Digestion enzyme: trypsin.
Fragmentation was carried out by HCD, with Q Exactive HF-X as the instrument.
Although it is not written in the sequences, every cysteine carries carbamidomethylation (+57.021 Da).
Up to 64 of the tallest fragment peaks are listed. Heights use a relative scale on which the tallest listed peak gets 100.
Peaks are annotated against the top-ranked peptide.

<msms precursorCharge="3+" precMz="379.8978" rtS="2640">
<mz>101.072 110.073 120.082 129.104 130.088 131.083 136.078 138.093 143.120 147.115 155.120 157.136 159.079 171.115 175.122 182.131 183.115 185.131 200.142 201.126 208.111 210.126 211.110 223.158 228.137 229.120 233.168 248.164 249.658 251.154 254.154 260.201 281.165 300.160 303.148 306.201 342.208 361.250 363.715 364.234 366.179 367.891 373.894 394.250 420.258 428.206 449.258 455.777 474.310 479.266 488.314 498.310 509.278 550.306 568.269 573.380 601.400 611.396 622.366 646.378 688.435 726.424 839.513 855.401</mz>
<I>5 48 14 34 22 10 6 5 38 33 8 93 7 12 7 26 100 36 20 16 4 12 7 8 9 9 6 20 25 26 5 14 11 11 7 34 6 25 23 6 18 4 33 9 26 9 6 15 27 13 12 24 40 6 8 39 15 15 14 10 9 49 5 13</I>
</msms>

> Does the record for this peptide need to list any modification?
No modification to report.

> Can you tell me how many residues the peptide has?
The peptide is 10 residues long.

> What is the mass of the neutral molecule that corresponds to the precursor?
Using (m/z − 1.00728) × 3, the mass is 1136.672 Da.

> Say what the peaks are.
157.14,int AL-CO
726.42,y6
110.07,imm. H
509.28,b5-H2O
143.12,int VA-CO
185.13,int AL
129.10,y1-H2O
306.20,y5++
373.89,parent-H2O+++
147.12,y1
420.26,y7++
251.15,int LH
249.66,y4++
361.25,y3
498.31,y4
363.72,y6++
130.09,y1-NH3
200.14,a2
248.16,y2
366.18,int DLH
201.13,int LD-CO
455.78,y8++
611.40,y5
622.37,b6-H2O
479.27,int LDLH
171.12,int VA
210.13,b2-H2O
281.17,b3-H2O
300.16,int ALD
228.14,b2
229.12,int LD
394.25,b4-H2O
223.16,int LH-CO
211.11,b2-NH3
342.21,int LDL
101.07,a1
839.51,y7

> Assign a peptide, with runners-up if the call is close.
  QVALDLHITK - near certain, 99%

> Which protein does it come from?
Alpha/beta hydrolase (MX635_01920, A0AAW8R5R9, Carnobacterium divergens), residues 250 to 259; the same sequence is also encoded elsewhere (other genes: 1).

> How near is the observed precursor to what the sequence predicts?
Calculated m/z: 379.8924; error: +14.2 ppm.

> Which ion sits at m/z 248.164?
It is y2 at m/z 248.164: the last 2 residues (TK), charge 1+.

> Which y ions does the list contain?
y1, y2, y3, y4, y5, y6, y7 and y8.